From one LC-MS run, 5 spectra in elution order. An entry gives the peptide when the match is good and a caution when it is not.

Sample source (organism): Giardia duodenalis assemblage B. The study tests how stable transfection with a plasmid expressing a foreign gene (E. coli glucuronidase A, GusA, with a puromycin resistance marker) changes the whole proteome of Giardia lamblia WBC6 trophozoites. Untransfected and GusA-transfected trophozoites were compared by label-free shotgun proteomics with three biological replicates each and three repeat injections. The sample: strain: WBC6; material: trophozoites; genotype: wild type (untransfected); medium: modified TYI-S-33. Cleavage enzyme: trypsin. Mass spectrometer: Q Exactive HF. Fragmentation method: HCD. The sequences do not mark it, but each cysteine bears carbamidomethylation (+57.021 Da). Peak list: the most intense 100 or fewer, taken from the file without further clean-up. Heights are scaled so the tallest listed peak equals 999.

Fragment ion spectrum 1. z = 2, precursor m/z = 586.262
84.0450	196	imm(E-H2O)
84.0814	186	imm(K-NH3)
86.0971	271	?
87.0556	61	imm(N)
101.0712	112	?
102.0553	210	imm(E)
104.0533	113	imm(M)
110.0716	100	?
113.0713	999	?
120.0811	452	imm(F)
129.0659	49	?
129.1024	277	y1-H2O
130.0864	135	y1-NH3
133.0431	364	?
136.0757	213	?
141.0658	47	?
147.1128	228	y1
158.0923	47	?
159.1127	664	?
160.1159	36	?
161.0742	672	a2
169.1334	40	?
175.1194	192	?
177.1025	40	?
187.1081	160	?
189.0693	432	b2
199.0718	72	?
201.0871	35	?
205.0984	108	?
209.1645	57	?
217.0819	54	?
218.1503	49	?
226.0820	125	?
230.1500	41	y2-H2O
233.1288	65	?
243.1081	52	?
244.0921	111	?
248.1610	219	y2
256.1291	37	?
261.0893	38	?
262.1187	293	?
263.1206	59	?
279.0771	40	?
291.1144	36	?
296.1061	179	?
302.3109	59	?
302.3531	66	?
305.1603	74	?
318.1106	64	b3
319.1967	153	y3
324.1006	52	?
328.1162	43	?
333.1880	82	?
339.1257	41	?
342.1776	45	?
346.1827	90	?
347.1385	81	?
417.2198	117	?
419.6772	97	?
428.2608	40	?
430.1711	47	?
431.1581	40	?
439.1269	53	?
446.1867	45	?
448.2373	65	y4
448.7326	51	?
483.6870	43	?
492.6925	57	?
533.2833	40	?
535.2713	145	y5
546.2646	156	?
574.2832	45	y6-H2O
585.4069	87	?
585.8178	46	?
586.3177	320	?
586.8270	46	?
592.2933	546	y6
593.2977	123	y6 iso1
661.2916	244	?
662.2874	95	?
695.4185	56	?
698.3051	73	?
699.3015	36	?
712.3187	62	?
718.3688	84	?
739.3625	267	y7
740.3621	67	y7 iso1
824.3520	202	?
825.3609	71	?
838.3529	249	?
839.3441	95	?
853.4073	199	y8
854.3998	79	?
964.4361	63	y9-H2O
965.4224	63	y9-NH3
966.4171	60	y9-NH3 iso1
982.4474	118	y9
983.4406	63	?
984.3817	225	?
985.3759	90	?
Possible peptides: {"GMENFGSEATK as its M+1 isotope": "high"}

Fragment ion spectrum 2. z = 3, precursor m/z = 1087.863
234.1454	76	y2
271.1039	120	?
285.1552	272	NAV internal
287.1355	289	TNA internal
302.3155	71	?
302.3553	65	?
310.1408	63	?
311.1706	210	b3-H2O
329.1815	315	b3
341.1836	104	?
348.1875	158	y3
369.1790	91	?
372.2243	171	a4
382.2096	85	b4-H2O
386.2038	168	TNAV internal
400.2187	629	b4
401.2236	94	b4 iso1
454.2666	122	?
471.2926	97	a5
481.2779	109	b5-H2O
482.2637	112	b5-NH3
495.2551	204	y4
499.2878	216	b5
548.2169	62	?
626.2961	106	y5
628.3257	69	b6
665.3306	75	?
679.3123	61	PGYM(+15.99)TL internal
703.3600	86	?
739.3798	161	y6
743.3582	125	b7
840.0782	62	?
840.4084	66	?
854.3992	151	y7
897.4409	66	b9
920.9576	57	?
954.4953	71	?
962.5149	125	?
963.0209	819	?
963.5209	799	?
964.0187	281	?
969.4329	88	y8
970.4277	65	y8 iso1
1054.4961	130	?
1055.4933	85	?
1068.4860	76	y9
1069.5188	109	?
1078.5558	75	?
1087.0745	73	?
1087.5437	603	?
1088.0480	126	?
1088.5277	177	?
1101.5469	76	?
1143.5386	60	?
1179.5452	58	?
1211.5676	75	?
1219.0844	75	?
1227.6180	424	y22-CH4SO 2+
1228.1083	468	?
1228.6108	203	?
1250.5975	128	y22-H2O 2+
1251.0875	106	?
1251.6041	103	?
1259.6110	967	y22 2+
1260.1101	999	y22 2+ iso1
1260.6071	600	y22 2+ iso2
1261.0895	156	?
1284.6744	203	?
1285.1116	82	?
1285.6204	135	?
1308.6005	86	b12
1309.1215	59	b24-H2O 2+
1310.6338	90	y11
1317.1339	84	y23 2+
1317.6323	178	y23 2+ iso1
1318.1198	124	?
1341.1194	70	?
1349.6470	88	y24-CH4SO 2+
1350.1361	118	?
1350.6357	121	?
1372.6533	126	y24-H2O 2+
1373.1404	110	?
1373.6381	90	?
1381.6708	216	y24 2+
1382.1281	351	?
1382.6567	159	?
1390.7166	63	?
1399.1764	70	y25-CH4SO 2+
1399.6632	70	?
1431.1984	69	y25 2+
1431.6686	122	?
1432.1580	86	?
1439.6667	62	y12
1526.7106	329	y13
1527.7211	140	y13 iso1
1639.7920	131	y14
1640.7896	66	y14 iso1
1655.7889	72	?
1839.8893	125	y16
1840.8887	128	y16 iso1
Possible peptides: {"LTNAVEDPGYM(+15.99)TLSLISENKVDDLMFNSK as its M+1 isotope": "high"}

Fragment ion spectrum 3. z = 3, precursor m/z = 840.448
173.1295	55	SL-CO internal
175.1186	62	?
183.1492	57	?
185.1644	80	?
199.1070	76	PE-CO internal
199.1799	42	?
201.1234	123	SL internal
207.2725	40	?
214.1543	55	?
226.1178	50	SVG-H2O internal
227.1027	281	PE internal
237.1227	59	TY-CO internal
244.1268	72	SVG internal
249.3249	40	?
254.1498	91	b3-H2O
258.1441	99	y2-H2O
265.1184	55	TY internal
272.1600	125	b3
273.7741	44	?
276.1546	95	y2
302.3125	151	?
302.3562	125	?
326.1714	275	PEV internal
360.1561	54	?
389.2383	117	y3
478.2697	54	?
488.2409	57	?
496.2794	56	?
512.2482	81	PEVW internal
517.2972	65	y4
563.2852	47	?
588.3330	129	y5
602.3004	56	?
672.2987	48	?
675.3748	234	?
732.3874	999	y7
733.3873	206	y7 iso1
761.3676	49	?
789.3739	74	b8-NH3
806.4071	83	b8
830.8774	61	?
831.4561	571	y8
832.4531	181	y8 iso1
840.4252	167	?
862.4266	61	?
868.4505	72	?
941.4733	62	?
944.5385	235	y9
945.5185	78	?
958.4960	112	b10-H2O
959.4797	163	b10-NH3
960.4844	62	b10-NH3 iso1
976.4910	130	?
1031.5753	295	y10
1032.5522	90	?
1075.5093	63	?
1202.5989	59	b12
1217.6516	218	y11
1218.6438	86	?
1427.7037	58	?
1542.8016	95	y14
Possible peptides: {"GITYANSVGLPEVWSLVGSAQLEK as its M+1 isotope": "high"}

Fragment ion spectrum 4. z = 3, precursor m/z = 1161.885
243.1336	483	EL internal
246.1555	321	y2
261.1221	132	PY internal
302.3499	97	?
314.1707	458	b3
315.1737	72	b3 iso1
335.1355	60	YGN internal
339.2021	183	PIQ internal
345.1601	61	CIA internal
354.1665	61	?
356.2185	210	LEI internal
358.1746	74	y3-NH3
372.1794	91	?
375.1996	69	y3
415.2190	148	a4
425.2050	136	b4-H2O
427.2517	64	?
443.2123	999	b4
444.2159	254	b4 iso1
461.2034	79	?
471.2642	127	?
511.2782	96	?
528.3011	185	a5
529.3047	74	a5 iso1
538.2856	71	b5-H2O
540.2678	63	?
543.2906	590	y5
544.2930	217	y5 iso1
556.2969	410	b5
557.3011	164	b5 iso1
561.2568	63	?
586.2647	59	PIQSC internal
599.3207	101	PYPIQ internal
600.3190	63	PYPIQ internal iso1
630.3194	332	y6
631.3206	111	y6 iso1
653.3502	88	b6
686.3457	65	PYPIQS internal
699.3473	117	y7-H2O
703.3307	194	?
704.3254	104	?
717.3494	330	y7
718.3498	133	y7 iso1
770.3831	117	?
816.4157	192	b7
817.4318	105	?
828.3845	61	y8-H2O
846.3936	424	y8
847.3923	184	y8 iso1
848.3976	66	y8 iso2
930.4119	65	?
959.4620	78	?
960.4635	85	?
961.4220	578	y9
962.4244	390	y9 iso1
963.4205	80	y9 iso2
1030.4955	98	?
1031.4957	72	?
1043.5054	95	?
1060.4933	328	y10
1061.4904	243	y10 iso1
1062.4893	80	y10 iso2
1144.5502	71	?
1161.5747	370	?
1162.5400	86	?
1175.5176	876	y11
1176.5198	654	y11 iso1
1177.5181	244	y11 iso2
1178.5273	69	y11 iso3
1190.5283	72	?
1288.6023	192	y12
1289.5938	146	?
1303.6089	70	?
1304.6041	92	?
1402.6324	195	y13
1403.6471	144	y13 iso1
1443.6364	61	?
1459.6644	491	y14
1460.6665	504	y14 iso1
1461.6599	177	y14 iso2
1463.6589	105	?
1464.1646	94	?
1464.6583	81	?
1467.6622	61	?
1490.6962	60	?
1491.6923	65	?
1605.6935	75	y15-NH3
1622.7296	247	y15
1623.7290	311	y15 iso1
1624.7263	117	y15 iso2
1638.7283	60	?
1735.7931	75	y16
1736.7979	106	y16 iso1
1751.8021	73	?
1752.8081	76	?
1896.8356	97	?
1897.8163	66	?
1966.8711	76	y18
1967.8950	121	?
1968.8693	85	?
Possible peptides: {"AELEIPYPIQSCIACLYGNIDVDESSPAEAR as its M+3 isotope": "low", "AELEIPYPIQ(+0.98)SCIACLYGNIDVDESSPAEAR as its M+2 isotope": "low"}
Deamidation and a 13C precursor both add about 1 Da.

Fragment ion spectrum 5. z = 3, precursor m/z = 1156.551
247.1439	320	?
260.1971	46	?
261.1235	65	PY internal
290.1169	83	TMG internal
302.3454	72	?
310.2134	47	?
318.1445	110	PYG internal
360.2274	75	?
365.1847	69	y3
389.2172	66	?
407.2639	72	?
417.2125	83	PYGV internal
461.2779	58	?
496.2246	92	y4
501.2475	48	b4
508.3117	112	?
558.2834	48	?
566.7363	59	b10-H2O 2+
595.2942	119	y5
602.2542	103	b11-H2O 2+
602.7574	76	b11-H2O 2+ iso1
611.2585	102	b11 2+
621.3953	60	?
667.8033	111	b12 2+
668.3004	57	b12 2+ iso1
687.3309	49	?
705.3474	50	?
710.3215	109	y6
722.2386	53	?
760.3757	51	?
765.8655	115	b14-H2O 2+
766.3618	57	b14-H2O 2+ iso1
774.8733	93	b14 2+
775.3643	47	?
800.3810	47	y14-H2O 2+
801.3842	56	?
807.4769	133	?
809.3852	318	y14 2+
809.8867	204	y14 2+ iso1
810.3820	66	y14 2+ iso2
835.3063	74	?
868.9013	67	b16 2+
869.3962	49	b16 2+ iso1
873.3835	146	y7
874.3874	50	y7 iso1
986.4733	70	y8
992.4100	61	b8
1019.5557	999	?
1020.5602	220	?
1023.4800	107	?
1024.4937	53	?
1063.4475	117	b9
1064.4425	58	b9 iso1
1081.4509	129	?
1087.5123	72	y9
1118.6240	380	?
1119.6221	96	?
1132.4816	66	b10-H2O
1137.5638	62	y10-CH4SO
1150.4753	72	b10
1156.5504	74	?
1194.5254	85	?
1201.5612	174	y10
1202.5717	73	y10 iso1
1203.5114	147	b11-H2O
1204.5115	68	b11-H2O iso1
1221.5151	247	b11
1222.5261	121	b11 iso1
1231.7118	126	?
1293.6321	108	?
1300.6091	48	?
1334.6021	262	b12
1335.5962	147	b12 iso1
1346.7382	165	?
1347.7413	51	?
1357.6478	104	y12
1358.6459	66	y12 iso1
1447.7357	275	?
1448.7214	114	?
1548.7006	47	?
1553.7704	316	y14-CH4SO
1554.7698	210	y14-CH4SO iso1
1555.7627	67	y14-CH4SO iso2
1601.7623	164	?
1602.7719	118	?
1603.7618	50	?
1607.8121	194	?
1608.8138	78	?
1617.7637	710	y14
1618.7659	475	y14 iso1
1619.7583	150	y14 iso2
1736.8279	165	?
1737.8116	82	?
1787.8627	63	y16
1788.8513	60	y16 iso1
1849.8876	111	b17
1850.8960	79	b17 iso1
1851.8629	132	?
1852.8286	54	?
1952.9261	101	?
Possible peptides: {"LSHYFNDDASALLTMGLPYGVNTLYDVMM(+15.99)AK as its M+1 isotope": "fairly high"}